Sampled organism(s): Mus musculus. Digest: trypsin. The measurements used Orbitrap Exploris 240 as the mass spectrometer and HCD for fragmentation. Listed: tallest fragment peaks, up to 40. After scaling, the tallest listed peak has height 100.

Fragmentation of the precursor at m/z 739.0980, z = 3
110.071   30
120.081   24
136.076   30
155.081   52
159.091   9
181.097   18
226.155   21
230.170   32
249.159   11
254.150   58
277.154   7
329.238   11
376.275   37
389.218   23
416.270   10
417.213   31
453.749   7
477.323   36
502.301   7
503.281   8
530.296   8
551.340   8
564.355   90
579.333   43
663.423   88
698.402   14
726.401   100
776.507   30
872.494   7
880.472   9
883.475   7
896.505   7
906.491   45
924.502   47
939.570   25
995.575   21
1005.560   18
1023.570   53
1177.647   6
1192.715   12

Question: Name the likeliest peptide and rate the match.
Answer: (+229.16)-VSYFPTVPGVYIVSTK(+229.16) (prob. 0.99)

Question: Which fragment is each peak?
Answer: 120.081 is immonium F; 136.076 is immonium Y; 155.081 is int PG; 230.170 is cleaved tag; 249.159 is int YI-CO; 254.150 is int VPG; 277.154 is int YI; 329.238 is b1; 376.275 is y1; 416.270 is b2; 417.213 is int PGVY; 477.323 is y2; 530.296 is int PGVYI; 551.340 is a3; 564.355 is y3; 579.333 is b3; 663.423 is y4; 698.402 is a4; 726.401 is b4; 776.507 is y5; 896.505 is a6; 906.491 is b6-H2O; 924.502 is b6; 939.570 is y6; 995.575 is a7; 1005.560 is b7-H2O; 1023.570 is b7; 1177.647 is b9; 1192.715 is y9